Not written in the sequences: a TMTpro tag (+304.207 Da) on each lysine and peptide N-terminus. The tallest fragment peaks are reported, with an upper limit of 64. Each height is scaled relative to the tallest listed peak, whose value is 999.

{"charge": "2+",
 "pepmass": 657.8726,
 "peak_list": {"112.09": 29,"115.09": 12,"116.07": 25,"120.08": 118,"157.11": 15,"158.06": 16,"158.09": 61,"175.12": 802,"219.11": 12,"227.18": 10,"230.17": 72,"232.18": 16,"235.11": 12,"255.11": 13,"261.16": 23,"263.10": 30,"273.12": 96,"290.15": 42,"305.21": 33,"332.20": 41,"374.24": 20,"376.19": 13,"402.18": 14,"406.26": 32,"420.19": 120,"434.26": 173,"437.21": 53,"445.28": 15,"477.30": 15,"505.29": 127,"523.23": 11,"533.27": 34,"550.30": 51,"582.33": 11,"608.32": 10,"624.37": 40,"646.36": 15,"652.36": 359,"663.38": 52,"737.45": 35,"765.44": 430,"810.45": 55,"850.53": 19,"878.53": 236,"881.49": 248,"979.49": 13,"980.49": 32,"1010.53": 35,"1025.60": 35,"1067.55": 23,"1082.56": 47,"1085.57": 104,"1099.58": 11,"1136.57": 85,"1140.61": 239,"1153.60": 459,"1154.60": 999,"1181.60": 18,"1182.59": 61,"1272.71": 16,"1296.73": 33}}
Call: EAFLLFDR (confidence 0.99)
Modifications: only the fixed ones | Calculated monoisotopic mass: 1313.7304 Da | Precursor mass error: +0.2 ppm | Bonds covered: 7 of 7 | Observed mass: 1313.731 Da | Order not shown by the fragments: none
Ions assigned: 112.09 [immonium R-NH3] | 120.08 [immonium F] | 157.11 [y1-H2O] | 158.09 [y1-NH3] | 175.12 [y1] | 219.11 [int(AF)] | 227.18 [int(LL)] | 235.11 [int(FD-CO)] | 261.16 [int(FL)] | 263.10 [int(FD)] | 273.12 [y2-NH3] | 290.15 [y2] | 305.21 [cleaved tag] | 332.20 [y5^2] | 374.24 [int(FLL)] | 376.19 [int(LFD)] | 406.26 [a1] | 420.19 [y3-NH3] | 434.26 [b1] | 437.21 [y3] | 445.28 [int(AFLL)] | 477.30 [a2] | 505.29 [b2] | 533.27 [y4-NH3] | 550.30 [y4] | 624.37 [a3] | 646.36 [y5-NH3] | 652.36 [b3] | 663.38 [y5] | 737.45 [a4] | 765.44 [b4] | 810.45 [y6] | 850.53 [a5] | 878.53 [b5] | 881.49 [y7] | 1025.60 [b6]

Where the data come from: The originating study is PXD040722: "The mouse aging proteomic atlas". Taxon: Mus musculus. Conditions of this sample: strain: C57BL/6J; genotype: wild type; mixed in run: ages 6, 15, 24 and 30 months. The proteins underwent trypsin digestion. Spectra from Orbitrap Fusion Lumos.